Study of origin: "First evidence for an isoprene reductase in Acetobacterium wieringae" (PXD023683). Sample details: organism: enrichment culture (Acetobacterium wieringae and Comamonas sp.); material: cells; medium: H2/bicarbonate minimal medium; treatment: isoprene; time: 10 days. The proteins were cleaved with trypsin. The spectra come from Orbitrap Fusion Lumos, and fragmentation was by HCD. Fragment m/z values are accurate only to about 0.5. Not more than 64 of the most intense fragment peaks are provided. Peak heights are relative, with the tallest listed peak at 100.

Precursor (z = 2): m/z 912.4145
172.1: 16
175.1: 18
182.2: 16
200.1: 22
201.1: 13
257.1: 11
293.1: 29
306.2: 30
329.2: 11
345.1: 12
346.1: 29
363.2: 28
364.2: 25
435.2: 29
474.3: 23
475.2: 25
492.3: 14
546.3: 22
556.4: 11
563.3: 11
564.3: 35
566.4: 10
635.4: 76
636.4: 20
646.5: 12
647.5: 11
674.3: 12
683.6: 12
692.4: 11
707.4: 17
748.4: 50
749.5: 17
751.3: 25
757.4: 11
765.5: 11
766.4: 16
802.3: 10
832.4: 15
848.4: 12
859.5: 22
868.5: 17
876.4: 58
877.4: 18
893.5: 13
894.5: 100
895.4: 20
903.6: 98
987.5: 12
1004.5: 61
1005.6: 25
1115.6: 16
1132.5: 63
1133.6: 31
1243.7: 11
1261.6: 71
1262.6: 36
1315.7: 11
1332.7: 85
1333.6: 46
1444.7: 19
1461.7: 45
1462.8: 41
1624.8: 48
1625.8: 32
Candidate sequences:
1) QAYEAEQQQIAEEMR (99%)
Modifications: none
Chemical formula: C75H118N22O29S
Theoretical neutral mass: 1822.8156 Da
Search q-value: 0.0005
Observed mass: 1822.814 Da
Stretches of unproven order: none
Fragment assignments: 172.1 [a2]; 175.1 [y1]; 182.2 [b2-H2O]; 200.1 [b2]; 306.2 [y2]; 345.1 [b3-H2O]; 346.1 [b3-NH3]; 363.2 [b3]; 435.2 [y3]; 474.3 [b4-H2O]; 475.2 [b4-NH3]; 492.3 [b4]; 546.3 [b5-NH3 or y4-H2O]; 563.3 [b5]; 564.3 [y4]; 635.4 [y5]; 636.4 [y5 iso1]; 674.3 [b6-H2O]; 692.4 [b6]; 748.4 [y6]; 749.5 [y6 iso1]; 802.3 [b7-H2O]; 848.4 [y14^2]; 859.5 [y7-NH3]; 876.4 [y7]; 877.4 [y7 iso1]; 903.6 [prec-H2O^2]; 987.5 [y8-NH3]; 1004.5 [y8]; 1005.6 [y8 iso1]; 1115.6 [y9-NH3]; 1132.5 [y9]; 1133.6 [y9 iso1]; 1243.7 [b11-NH3 or y10-H2O]; 1261.6 [y10]; 1262.6 [y10 iso1]; 1315.7 [y11-NH3]; 1332.7 [y11]; 1333.6 [y11 iso1]; 1444.7 [y12-NH3]; 1461.7 [y12]; 1462.8 [y12 iso1]; 1624.8 [y13]; 1625.8 [y13 iso1]